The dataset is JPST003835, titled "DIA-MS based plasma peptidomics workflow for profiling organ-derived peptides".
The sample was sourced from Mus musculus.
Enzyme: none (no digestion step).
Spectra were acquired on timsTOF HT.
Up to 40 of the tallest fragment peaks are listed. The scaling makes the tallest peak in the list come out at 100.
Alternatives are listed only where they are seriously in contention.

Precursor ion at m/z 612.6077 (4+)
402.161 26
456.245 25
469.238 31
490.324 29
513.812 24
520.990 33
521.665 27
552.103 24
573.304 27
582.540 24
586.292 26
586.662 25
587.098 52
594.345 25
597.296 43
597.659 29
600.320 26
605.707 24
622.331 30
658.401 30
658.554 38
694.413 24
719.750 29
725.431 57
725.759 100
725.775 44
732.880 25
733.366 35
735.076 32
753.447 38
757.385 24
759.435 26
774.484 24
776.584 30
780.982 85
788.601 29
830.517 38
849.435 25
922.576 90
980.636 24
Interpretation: SSVSNEALVPKQDLPQIKRPLK
Match confidence: highly likely, 90%
Elemental formula: C108H187N31O33 | Monoisotopic mass: 2446.3908 Da | Precursor mass error: +4.5 ppm | Bond coverage: 6 of 21 | Protein: Required for meiotic nuclear division protein 1 homolog (Rmnd1, Q8CI78) | Stretches of unproven order: S1-V3, S4-N5, A7-L8, P10-L14, P15-K22
Assigned peaks:
y19+++ isotope	725.76
y16++	922.58
y13++	780.98
y19+++	725.43
y14++	830.52
y13+++	520.99
internal-PKQD	469.24
y17+++	658.40
y8++	490.32
internal-SNEA	402.16